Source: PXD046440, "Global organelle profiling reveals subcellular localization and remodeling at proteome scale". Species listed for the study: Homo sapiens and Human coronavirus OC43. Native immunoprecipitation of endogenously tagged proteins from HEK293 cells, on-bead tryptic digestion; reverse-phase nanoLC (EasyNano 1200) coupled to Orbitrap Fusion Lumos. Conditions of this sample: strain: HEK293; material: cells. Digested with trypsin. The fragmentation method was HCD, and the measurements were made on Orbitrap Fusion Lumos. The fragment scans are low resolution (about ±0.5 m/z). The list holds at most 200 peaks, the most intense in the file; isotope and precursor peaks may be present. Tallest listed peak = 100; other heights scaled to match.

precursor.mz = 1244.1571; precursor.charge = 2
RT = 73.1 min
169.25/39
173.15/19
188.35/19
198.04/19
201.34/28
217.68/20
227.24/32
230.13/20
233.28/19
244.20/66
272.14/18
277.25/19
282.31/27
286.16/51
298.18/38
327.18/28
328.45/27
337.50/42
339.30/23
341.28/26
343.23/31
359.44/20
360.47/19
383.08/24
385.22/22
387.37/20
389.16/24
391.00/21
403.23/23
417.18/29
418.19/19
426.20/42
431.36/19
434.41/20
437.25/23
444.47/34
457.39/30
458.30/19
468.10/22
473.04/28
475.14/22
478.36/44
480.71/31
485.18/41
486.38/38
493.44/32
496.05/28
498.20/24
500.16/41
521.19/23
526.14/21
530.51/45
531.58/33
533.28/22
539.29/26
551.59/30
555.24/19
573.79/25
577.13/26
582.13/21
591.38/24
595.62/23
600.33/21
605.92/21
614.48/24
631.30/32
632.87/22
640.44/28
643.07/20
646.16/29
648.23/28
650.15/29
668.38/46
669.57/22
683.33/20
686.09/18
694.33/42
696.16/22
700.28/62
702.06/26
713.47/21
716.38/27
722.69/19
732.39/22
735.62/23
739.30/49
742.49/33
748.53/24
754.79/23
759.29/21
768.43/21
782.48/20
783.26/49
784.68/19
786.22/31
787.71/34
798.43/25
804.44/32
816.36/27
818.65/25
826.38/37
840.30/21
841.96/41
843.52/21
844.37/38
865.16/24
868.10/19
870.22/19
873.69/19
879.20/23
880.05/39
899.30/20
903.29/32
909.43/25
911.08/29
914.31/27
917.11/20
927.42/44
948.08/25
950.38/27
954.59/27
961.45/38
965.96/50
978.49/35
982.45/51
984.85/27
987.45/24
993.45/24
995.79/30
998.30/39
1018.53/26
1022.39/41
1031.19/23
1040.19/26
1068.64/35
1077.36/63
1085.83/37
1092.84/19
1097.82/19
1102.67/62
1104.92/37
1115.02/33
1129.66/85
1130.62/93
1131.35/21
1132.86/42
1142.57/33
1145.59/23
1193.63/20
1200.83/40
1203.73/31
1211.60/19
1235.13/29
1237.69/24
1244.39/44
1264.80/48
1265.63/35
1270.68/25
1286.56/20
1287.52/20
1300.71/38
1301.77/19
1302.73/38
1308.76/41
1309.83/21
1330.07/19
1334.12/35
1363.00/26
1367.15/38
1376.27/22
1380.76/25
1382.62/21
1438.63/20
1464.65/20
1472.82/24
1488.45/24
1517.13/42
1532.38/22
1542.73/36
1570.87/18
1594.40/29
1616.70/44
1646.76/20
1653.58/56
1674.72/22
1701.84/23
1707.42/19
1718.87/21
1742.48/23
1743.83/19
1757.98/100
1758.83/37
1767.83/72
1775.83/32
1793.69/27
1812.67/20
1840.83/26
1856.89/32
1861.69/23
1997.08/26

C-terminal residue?
The residue is lysine (K).

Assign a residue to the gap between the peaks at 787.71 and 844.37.
A gap of 56.66 fits glycine (G), residue mass 57.02.

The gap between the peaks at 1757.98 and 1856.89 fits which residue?
Gap of 98.91 observed, consistent with residue mass 99.07 for valine (V).

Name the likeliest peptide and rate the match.
ATMILTVGGTAYAIYELAVASFPK
Certainty: near certain, 99%

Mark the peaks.
173.15 is b2; 244.20 is y2; 286.16 is b3-H2O; 417.18 is b4; 478.36 is y4; 530.51 is b5; 631.30 is b6; 787.71 is b8; 844.37 is b9; 961.45 is y9; 1092.84 is y21++; 1235.13 is precursor-H2O++; 1237.69 is y11; 1308.76 is y12; 1309.83 is y12 13C; 1542.73 is y14; 1757.98 is y17; 1758.83 is y17 13C; 1856.89 is y18